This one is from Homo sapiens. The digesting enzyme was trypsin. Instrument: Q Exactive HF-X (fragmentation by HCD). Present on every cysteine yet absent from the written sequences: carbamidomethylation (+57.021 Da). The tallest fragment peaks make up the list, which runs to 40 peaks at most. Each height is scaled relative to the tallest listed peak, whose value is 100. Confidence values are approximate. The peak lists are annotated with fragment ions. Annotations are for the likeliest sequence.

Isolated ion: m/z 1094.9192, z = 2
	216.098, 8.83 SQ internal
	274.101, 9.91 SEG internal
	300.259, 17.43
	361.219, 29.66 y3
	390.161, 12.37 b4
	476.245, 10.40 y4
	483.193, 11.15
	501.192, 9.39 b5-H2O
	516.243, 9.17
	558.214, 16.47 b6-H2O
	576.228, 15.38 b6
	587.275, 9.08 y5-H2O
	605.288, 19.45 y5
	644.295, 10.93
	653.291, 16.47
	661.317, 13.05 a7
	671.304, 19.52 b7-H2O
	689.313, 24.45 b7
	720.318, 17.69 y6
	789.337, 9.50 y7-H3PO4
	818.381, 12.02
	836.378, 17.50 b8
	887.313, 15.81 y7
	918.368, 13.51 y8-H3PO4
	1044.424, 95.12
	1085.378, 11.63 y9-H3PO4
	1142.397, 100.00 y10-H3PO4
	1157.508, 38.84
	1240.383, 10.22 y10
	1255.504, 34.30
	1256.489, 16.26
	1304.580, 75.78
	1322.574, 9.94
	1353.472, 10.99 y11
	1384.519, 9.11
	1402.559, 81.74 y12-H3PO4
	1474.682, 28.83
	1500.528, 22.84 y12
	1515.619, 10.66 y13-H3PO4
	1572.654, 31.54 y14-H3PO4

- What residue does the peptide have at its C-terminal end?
  R = arginine.

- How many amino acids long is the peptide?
  The peptide is 19 residues long.

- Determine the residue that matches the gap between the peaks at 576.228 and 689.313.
  The match is leucine or isoleucine (L/I): gap 113.085, residue mass 113.084.

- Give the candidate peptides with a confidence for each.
  SSQSEGIFLGS[Phospho]ES[Phospho]DEDSVR
How sure: confident, 99%
Not ruled out: n/a

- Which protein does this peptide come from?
  Histone-lysine N-methyltransferase SETD2 (SETD2, Q9BYW2), residues 311 to 329.

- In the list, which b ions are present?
  b4, b6, b7 and b8.